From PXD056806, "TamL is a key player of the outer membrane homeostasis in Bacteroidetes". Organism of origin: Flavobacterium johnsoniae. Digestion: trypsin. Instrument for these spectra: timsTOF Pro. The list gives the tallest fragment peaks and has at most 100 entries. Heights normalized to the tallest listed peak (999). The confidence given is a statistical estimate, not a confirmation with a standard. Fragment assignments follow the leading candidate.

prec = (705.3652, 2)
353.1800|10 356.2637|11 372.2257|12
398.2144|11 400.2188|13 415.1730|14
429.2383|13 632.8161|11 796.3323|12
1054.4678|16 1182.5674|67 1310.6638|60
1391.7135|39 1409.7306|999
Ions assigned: 356.2637 b3, 1054.4678 y9, 1182.5674 y10, 1310.6638 y11, 1409.7306 precursor
Rank 1: VKKDGDELQYSK 0.90
PTMs: none | Molecular formula: C61H100N16O22 | Theoretical neutral mass: 1408.7198 Da | Mass error: -2.8 ppm | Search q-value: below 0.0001 | From protein: Calcineurin-like phosphoesterase (SAMN05444388_102505, A0A1M5JGP1) | Location: 795-806 | Protein's organism: Flavobacterium johnsoniae | Order not shown by the fragments: D4-K12